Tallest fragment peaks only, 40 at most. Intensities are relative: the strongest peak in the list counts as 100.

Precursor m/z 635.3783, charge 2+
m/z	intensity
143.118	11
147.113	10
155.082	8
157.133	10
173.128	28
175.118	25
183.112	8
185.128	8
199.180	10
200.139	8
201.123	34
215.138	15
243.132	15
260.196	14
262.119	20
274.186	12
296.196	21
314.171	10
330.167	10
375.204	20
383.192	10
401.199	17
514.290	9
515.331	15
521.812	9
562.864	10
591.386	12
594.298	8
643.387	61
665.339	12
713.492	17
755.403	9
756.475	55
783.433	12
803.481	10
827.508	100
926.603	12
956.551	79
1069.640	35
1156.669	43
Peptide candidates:
1) ISLQ(+0.98)AIQQLVR [very strong, 99%]
Mods: deamidation on Q4 | Theoretical neutral mass: 1268.7452 Da | Intensity explained: 73% | Protein match: Nuclear pore complex protein Nup155 (NUP155, O75694) | Position in protein: 776-786 | Species: Homo sapiens
Peak labels: 175.118 is y1 +R, 274.186 is y2 +V, 515.331 is y4 +QL, 643.387 is y5 +Q, 756.475 is y6 +I, 827.508 is y7 +A, 956.551 is y8 +Q(+0.98), 1069.640 is y9 +L, 1156.669 is y10 +S, 201.123 is b2 +IS, 514.290 is b5 +LQ(+0.98)A, 183.112 is b2-H2O, 296.196 is b3-H2O, 173.128 is a2, 157.133 is internal-AI-CO, 185.128 is internal-AI, 215.138 is internal-LQ(+0.98)-CO, 243.132 is internal-LQ(+0.98), 314.171 is internal-LQ(+0.98)A, 330.167 is internal-SLQ(+0.98), 401.199 is internal-SLQ(+0.98)A

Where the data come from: Organism of origin: Homo sapiens. The sample: strain: NB4; material: cells; medium: RPMI-1640; method: label-free nanoLC-MS/MS, Q Exactive, Top10 HCD. The proteins had been digested by trypsin. Note that fragmentation was by HCD.